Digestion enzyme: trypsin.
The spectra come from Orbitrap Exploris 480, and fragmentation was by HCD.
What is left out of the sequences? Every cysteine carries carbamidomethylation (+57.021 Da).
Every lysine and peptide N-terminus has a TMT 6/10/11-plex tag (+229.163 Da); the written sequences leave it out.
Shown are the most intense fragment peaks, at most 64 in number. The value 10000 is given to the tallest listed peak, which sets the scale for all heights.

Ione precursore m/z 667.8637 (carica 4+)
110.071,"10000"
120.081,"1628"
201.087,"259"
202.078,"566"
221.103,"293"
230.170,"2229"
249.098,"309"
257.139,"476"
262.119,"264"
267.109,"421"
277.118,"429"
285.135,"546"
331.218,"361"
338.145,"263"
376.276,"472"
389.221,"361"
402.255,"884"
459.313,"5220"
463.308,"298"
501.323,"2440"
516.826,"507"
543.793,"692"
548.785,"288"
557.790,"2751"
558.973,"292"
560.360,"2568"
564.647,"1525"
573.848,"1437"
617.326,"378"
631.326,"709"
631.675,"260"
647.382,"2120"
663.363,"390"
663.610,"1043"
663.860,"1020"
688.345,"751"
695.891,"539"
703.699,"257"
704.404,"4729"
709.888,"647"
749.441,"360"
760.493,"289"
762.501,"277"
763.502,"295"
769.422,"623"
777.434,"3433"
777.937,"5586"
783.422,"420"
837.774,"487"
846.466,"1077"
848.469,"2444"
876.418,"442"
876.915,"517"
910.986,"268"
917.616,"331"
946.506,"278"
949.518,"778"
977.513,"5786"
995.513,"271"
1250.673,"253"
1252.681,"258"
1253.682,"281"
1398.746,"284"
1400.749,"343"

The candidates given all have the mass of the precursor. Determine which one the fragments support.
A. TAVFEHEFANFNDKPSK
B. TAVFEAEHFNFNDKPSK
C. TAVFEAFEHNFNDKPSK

B. For the b and y ions, the match counts are 18 for A, 25 for B and 20 for C.

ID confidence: 0.99
Matched peaks: 110.07: H immonium, 120.08: F immonium, 201.09: EA internal, 230.17: cleaved tag, 249.10: EH-18 internal, 257.14: HF-28 internal, 262.12: FN internal, 267.11: EH internal, 277.12: FE internal, 285.14: HF internal, 331.22: b1, 338.15: AEH internal, 376.28: y1, 402.26: b2, 459.31: y4(2+), 463.31: y2, 501.32: b3, 516.83: y5(2+), 548.79: b8-18(2+), 557.79: b8(2+), 560.36: y3, 564.65: y10(3+), 573.85: y6(2+), 631.33: b9(2+), 647.38: y7(2+), 663.36: p-18(4+), 663.61: p-17(4+), 663.86: p-17(4+) 13C, 688.35: b10(2+), 695.89: y8-17(2+), 703.70: b14(3+), 704.40: y8(2+), 749.44: a5, 769.42: y9-17(2+), 777.43: b5, 777.94: y9(2+), 846.47: y10(2+), 848.47: b6, 876.42: b13(2+), 876.92: b13(2+) 13C, 910.99: y11(2+), 917.62: y4, 946.51: y12(2+), 949.52: a7, 977.51: b7